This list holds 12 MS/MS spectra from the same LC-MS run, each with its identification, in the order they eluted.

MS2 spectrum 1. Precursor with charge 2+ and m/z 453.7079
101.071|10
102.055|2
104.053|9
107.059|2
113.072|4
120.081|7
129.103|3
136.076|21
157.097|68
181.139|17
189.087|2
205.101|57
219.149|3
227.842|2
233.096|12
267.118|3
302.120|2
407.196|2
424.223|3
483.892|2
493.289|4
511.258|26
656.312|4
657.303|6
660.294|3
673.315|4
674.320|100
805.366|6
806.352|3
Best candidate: TMYSQDR(+6), 99%
Mods: a heavy SILAC label on R7
Elemental formula: C30[13C]6H57N11O14S
Intensity explained: 69%
Cleavages seen: 5 of 6
Measured neutral mass: 905.401 Da
Interpreted peaks:
181.139  y1
424.223  y3
511.258  y4
674.320  y5
805.366  y6
233.096  b2
407.196  y3-NH3
656.312  y5-H2O
205.101  a2
101.071  imm(Q)
104.053  imm(M)
136.076  imm(Y)

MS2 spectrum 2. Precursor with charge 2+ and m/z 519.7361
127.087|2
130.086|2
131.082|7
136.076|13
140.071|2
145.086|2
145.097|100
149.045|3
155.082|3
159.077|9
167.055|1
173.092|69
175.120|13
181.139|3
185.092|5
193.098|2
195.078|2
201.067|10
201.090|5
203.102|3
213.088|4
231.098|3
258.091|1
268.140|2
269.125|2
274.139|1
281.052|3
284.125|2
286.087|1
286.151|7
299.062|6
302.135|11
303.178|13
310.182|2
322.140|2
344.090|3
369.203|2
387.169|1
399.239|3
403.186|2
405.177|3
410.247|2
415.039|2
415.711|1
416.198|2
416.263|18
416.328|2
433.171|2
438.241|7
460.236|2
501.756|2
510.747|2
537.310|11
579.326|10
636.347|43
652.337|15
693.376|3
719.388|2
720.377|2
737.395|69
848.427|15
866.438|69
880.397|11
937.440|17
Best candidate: TGC[+125.0477]DVQER[+6.0201], 90%
Measured neutral mass: 1037.458 Da
Interpreted peaks:
181.139  y1
310.182  y2
438.241  y3
537.310  y4
652.337  y5
880.397  y6
159.077  b2
131.082  a2

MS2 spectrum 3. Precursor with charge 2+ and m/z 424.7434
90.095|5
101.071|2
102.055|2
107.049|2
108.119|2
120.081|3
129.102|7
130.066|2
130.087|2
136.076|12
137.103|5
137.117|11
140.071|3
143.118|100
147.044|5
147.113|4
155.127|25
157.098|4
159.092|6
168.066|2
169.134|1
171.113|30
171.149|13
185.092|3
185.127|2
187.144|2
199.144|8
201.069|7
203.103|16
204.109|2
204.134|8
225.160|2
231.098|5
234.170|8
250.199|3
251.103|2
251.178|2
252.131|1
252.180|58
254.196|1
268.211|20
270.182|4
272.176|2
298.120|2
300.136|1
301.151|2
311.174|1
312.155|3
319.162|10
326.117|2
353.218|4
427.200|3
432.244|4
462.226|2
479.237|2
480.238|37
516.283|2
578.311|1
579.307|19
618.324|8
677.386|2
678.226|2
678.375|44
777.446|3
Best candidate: AVVVC[+125.0477]PK[+8.0142], 90%
Measured neutral mass: 847.472 Da
Interpreted peaks:
155.127  y1
252.180  y2
480.238  y3
579.307  y4
678.375  y5
777.446  y6
171.113  b2
270.182  b3
137.117  y1-H2O
234.170  y2-H2O
462.226  y3-H2O
143.118  a2
171.149  internal-VV-CO
199.144  internal-VV
298.120  internal-C[+125.0477]P-CO
326.117  internal-C[+125.0477]P
427.200  internal-VVC[+125.0477]

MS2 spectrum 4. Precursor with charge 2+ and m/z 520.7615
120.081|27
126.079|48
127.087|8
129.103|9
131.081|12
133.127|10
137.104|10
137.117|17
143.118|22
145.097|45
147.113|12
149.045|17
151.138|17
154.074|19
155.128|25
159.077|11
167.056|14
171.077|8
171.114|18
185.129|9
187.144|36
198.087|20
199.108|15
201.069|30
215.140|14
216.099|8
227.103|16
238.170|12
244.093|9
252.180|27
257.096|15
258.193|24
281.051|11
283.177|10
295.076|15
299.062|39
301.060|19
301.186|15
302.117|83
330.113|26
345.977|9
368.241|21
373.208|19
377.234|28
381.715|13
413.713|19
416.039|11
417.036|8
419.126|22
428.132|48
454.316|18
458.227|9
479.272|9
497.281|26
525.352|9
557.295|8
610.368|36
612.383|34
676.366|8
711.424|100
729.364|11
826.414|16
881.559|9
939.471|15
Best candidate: TC[+125.0477]TLENVK[+8.0142], 90%
Measured neutral mass: 1039.508 Da
Interpreted peaks:
155.128  y1
368.241  y3
497.281  y4
610.368  y5
711.424  y6
939.471  y7
330.113  b2
137.117  y1-H2O
479.272  y4-H2O
302.117  a2
458.227  internal-TLEN

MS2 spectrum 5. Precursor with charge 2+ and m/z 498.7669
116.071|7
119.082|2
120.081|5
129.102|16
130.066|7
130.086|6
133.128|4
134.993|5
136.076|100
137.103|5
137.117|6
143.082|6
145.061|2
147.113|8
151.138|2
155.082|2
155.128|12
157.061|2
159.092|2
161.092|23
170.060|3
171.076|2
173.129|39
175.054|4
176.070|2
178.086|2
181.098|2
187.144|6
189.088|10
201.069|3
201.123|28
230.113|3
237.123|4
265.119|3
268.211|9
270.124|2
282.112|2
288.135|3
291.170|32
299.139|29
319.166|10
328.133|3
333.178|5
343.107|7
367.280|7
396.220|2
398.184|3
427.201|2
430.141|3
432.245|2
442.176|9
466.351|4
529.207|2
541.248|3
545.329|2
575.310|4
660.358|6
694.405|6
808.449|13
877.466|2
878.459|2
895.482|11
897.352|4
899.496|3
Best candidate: TSNC[+125.0477]VVLK[+8.0142], 90%
Measured neutral mass: 995.519 Da
Interpreted peaks:
155.128  y1
268.211  y2
367.280  y3
466.351  y4
694.405  y5
808.449  y6
895.482  y7
189.088  b2
137.117  y1-H2O
396.220  y6-NH3^2
877.466  y7-H2O
878.459  y7-NH3
171.076  b2-H2O
161.092  a2

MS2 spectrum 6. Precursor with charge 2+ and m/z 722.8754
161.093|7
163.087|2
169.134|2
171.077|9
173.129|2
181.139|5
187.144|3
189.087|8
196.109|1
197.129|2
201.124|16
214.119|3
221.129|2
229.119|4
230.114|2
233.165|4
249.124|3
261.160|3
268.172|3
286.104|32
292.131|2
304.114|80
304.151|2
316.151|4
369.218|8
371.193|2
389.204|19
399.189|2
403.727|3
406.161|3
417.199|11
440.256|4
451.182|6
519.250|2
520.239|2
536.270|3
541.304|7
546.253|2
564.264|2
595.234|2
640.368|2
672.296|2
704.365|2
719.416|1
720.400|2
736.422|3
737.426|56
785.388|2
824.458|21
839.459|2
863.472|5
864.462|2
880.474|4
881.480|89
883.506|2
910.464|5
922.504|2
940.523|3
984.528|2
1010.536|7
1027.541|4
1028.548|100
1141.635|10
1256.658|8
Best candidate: TSDIFGSPVTATSR(+6), 99%
Mods: a heavy SILAC label on R14
Elemental formula: C55[13C]6H99N17O23
Intensity explained: 89%
Cleavages seen: 12 of 13
Measured neutral mass: 1443.736 Da
Interpreted peaks:
181.139  y1
268.172  y2
369.218  y3
440.256  y4
541.304  y5
640.368  y6
737.426  y7
824.458  y8
881.480  y9
1028.548  y10
1141.635  y11
1256.658  y12
189.087  b2
304.114  b3
417.199  b4
564.264  b5
719.416  y7-H2O
720.400  y7-NH3
403.727  y8-H2O^2
863.472  y9-H2O
1010.536  y10-H2O
171.077  b2-H2O
286.104  b3-H2O
399.189  b4-H2O
546.253  b5-H2O
161.093  a2
389.204  a4
536.270  a5
169.134  internal-PV-CO
173.129  internal-VT-CO
197.129  internal-PV
201.124  internal-VT
229.119  internal-DI
233.165  internal-IF-CO
261.160  internal-IF
292.131  internal-FGS
316.151  internal-SDI

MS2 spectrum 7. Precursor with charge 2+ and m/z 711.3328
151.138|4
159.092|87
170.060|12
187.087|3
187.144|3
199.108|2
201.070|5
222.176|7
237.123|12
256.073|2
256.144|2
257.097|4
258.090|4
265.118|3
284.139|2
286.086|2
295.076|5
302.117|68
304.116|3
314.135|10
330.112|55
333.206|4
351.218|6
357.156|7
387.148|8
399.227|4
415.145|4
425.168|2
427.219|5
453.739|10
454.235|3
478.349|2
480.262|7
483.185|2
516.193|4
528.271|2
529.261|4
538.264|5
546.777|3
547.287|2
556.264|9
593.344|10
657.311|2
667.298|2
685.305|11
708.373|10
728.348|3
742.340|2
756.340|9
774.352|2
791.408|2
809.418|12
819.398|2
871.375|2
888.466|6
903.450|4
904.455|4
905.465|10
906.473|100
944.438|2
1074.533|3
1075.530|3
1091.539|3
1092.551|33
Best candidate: TC[+125.0477]WPTDLEEAK[+4.0251], 90%
Measured neutral mass: 1420.651 Da
Interpreted peaks:
151.138  y1
222.176  y2
351.218  y3
480.262  y4
593.344  y5
708.373  y6
809.418  y7
906.473  y8
453.739  y8^2
1092.551  y9
546.777  y9^2
330.112  b2
516.193  b3
333.206  y3-H2O
791.408  y7-H2O
888.466  y8-H2O
1074.533  y9-H2O
1075.530  y9-NH3
538.264  y9-NH3^2
302.117  a2
199.108  internal-PT
256.144  internal-WP-CO
284.139  internal-WP
314.135  internal-PTD
387.148  internal-C[+125.0477]W-CO
415.145  internal-C[+125.0477]W
427.219  internal-PTDL
556.264  internal-PTDLE
685.305  internal-PTDLEE
159.092  imm(W)

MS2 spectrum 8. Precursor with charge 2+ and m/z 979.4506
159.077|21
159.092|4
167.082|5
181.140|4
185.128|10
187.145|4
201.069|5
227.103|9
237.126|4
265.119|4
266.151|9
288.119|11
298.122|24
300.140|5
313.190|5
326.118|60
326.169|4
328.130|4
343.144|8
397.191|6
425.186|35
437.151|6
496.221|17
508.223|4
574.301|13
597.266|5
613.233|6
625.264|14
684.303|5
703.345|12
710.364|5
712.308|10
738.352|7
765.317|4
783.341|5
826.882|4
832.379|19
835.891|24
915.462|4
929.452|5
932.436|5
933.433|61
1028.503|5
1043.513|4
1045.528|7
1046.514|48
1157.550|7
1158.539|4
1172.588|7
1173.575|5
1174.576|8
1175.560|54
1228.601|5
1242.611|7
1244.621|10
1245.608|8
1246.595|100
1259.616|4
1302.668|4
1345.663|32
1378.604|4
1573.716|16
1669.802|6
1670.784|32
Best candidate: TGEPC[+125.0477]VAELTEENFQR[+10.0083], 90%
Measured neutral mass: 1956.887 Da
Interpreted peaks:
185.128  y1
313.190  y2
574.301  y4
703.345  y5
832.379  y6
933.433  y7
1046.514  y8
1175.560  y9
1246.595  y10
1345.663  y11
1573.716  y12
1670.784  y13
835.891  y13^2
159.077  b2
288.119  b3
613.233  b5
712.308  b6
783.341  b7
1028.503  y8-H2O
1157.550  y9-H2O
1158.539  y9-NH3
1228.601  y10-H2O
826.882  y13-H2O^2
765.317  b7-H2O
684.303  a6
227.103  internal-EP
298.122  internal-PC[+125.0477]-CO
326.118  internal-PC[+125.0477]
425.186  internal-PC[+125.0477]V
496.221  internal-PC[+125.0477]VA
625.264  internal-PC[+125.0477]VAE
738.352  internal-PC[+125.0477]VAEL

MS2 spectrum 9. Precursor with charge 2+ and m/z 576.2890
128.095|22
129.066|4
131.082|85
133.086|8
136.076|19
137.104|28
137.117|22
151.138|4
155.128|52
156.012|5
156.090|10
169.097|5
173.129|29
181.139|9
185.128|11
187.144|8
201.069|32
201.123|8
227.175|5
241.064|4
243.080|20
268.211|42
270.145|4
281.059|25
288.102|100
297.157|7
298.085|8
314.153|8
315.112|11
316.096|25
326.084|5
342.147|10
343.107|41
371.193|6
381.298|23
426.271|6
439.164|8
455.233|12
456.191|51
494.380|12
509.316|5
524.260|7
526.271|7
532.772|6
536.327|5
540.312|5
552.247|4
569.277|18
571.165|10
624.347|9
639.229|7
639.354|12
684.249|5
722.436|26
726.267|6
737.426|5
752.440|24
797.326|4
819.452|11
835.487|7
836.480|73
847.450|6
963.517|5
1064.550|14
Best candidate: SC[+125.0477]NC[+125.0477]LLLK[+8.0142], 90%
Measured neutral mass: 1150.563 Da
Interpreted peaks:
155.128  y1
268.211  y2
381.298  y3
494.380  y4
722.436  y5
836.480  y6
532.772  y7^2
316.096  b2
137.117  y1-H2O
819.452  y6-NH3
524.260  y7-NH3^2
298.085  b2-H2O
288.102  a2
455.233  internal-C[+125.0477]LL
456.191  internal-NC[+125.0477]L
569.277  internal-NC[+125.0477]LL
571.165  internal-C[+125.0477]NC[+125.0477]
684.249  internal-C[+125.0477]NC[+125.0477]L

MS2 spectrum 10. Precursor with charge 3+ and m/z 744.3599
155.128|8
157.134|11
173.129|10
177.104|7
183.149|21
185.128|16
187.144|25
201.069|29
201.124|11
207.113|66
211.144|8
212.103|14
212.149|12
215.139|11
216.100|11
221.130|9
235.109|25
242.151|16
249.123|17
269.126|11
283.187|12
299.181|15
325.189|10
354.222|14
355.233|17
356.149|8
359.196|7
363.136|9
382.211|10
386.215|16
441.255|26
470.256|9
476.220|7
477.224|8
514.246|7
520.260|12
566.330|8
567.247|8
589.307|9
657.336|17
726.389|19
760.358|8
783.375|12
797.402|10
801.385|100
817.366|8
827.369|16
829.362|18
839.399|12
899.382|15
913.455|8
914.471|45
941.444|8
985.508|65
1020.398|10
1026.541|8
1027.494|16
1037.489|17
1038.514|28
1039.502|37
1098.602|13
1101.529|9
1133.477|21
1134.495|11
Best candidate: SFC[+125.0477]SMAGPNLIAIGSSESAQK[+8.0142], 90%
Measured neutral mass: 2230.058 Da
Interpreted peaks:
155.128  y1
283.187  y2
354.222  y3
441.255  y4
221.130  y4^2
657.336  y6
801.385  y8
914.471  y9
985.508  y10
1098.602  y11
235.109  b2
1020.398  b9
1133.477  b10
783.375  y8-H2O
207.113  a2
157.134  internal-IA-CO
185.128  internal-IA
212.103  internal-PN
242.151  internal-AIG
269.126  internal-GPN
325.189  internal-PNL
355.233  internal-IAIG
382.211  internal-GPNL

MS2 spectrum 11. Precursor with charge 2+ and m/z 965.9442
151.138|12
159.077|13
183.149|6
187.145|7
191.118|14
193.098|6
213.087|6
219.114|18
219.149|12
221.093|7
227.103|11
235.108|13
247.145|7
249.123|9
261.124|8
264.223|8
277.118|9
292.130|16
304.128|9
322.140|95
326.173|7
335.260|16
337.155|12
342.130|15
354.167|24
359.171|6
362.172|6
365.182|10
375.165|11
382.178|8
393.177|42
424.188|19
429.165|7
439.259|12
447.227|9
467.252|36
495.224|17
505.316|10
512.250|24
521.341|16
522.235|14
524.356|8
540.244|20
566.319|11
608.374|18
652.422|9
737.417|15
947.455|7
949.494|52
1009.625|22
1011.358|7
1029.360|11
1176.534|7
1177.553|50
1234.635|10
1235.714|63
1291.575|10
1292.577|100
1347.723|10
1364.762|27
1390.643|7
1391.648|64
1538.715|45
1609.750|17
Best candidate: TGYAFVDC[+125.0477]PDESWALK[+4.0251], 90%
Measured neutral mass: 1929.874 Da
Interpreted peaks:
151.138  y1
264.223  y2
335.260  y3
521.341  y4
608.374  y5
737.417  y6
949.494  y8
1177.553  y9
1292.577  y10
1391.648  y11
1538.715  y12
1609.750  y13
159.077  b2
322.140  b3
393.177  b4
540.244  b5
304.128  b3-H2O
375.165  b4-H2O
522.235  b5-H2O
365.182  a4
512.250  a5
191.118  internal-AF-CO
193.098  internal-GY-CO
213.087  internal-PD
219.114  internal-AF
219.149  internal-FV-CO
221.093  internal-GY
235.108  internal-YA
247.145  internal-FV
292.130  internal-GYA
342.130  internal-PDE
362.172  internal-FVD
382.178  internal-YAF
429.165  internal-PDES

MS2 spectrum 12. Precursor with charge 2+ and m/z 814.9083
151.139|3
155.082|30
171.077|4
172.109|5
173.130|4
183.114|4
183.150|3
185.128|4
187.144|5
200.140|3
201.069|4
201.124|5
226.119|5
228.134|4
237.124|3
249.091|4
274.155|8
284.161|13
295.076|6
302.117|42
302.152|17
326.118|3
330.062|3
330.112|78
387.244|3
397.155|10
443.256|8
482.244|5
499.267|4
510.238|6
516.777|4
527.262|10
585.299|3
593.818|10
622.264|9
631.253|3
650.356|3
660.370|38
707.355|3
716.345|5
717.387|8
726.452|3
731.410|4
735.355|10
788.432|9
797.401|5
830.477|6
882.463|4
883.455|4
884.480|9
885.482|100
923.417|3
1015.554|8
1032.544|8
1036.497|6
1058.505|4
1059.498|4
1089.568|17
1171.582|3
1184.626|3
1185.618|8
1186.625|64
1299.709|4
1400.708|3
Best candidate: TC[+125.0477]LPGFPGAPC[+125.0477]AIK[+4.0251], 90%
Measured neutral mass: 1627.802 Da
Interpreted peaks:
151.139  y1
660.370  y5
731.410  y6
788.432  y7
885.482  y8
1032.544  y9
516.777  y9^2
1089.568  y10
1186.625  y11
593.818  y11^2
1299.709  y12
650.356  y12^2
330.112  b2
585.299  y11-NH3^2
302.117  a2
155.082  internal-PG
185.128  internal-AI
226.119  internal-PGA
302.152  internal-PGF
326.118  internal-PC[+125.0477]
397.155  internal-APC[+125.0477]
510.238  internal-PC[+125.0477]AI
527.262  internal-PGFPGA
622.264  internal-PGAPC[+125.0477]A

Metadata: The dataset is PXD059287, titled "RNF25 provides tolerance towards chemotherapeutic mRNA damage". The analysed material came from Homo sapiens. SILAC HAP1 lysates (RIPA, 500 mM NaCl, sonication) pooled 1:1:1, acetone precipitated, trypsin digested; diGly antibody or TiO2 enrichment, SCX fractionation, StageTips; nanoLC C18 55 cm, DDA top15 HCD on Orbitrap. Conditions of this sample: strain: HAP1; material: cells; dose: 5 µM; time: 4 hours; extract: diGly (ubiquitin remnant) peptide enrichment. Digestion enzyme: trypsin. Instrument: Q Exactive Plus; fragmentation: HCD.